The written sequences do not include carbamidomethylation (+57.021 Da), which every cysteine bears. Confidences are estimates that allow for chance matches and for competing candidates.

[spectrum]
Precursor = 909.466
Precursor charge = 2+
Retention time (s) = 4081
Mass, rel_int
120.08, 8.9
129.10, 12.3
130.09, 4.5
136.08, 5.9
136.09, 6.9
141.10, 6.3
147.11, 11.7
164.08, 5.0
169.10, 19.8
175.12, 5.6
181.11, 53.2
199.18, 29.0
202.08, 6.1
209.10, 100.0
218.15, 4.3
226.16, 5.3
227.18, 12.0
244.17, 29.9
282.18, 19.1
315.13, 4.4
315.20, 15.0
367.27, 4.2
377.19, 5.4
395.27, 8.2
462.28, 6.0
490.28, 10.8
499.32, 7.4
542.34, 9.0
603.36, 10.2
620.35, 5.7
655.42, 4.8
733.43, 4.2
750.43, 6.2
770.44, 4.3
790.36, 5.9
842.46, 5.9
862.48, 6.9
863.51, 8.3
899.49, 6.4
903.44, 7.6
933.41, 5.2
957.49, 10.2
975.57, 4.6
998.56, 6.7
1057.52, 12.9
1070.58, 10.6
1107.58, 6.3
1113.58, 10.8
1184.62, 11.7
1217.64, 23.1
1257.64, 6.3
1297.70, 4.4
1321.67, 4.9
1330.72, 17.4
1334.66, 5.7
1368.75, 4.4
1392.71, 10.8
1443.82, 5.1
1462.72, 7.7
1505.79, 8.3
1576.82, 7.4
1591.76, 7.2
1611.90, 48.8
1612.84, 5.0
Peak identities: 147.11: y(1)+ +K | 218.15: y(2)+ +A | 462.28: y(4)+ +ML | 620.35: y(6)+ +SA | 733.43: y(7)+ +L | 862.48: y(8)+ +Q[+0.9840] | 975.57: y(9)+ +I | 1334.66: y(12)+ +DDE | 1462.72: y(14)+ +GA | 1591.76: y(15)+ +E | 227.18: b(2)+ +II | 129.10: y(1)-H2O+ | 130.09: y(1)-NH3+ | 199.18: a(2)+
Peptide call: IIEGADDEIQ[+0.9840]LSAMLAK
Reliability: probable
Formula: C78H132N18O29S; Matched intensity: 16%; Cleavages seen: 10 of 16; Measured neutral mass: 1816.917 Da; Order not fixed by the main ion series: G4-A5, D6-E8, S12-A13, M14-L15

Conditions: Digestion was done with trypsin. Precursors were fragmented using HCD; instrument: Orbitrap Exploris 480.